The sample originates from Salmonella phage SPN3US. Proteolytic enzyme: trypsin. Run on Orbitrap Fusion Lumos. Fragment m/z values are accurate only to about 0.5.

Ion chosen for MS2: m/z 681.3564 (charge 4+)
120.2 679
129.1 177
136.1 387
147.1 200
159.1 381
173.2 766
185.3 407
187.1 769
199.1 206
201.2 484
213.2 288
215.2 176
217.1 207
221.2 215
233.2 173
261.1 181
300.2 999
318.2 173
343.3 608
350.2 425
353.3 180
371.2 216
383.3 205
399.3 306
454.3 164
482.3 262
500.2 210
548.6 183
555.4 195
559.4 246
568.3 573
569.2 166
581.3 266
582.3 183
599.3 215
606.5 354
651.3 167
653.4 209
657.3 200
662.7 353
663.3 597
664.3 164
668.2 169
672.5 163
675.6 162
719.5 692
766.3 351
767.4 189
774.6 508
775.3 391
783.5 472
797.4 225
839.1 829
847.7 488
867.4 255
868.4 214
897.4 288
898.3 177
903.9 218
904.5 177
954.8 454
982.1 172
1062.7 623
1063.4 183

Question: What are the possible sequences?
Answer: GELVTVSETLQQILDNHNYPQPVK, probability 99%

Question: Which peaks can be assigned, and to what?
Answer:
b3	300.2
b2	187.1
y12++	719.5
y18++	1062.7
y3	343.3
y5	568.3
y14++	847.7
y13++	783.5
y16++	954.8
imm Y	136.1
a2	159.1
y10++	606.5
b4	399.3
b6-H2O	581.3
b5-H2O	482.3
b8-H2O	797.4
a4	371.2
b6	599.3
b5	500.2
y1	147.1
y1-H2O	129.1
y5 isotope	569.2
y4-NH3	454.3

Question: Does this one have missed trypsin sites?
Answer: Missed sites: 0.

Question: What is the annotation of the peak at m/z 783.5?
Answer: Identity of m/z 783.5: y13++ - the last 13 residues (QILDNHNYPQPVK), charge 2+.

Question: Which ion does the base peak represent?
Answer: m/z 300.2 is b3: the first 3 residues (GEL), charge 1+.